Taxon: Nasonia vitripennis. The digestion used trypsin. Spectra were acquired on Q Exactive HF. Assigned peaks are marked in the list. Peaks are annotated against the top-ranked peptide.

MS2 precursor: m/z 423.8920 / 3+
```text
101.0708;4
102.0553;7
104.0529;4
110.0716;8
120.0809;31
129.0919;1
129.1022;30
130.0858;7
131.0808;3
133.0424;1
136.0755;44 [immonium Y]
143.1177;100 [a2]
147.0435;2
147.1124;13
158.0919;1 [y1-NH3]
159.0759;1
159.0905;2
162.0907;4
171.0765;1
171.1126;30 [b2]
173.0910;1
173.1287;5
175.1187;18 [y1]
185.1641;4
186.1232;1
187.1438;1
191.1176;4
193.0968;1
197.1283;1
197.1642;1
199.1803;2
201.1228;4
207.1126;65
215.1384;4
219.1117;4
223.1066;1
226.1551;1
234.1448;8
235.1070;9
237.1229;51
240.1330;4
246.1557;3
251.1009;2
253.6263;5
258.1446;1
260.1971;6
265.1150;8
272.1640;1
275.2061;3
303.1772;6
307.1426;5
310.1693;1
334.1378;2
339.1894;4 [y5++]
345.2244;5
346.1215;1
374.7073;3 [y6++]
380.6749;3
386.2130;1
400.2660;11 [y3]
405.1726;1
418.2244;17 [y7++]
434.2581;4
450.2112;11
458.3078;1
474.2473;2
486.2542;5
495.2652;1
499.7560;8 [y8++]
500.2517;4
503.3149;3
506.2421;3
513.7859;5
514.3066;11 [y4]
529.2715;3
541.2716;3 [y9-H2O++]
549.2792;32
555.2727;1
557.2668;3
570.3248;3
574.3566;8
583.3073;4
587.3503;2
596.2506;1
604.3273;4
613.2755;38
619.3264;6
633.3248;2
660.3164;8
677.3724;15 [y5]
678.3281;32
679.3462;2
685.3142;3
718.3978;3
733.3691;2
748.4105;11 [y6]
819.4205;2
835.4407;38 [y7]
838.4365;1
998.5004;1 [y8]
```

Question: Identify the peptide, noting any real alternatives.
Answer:
  AVTYSAYNPKR | 99%

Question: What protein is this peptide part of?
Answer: Serpin domain-containing protein (A0A7M7H1M7), residues 358 to 368.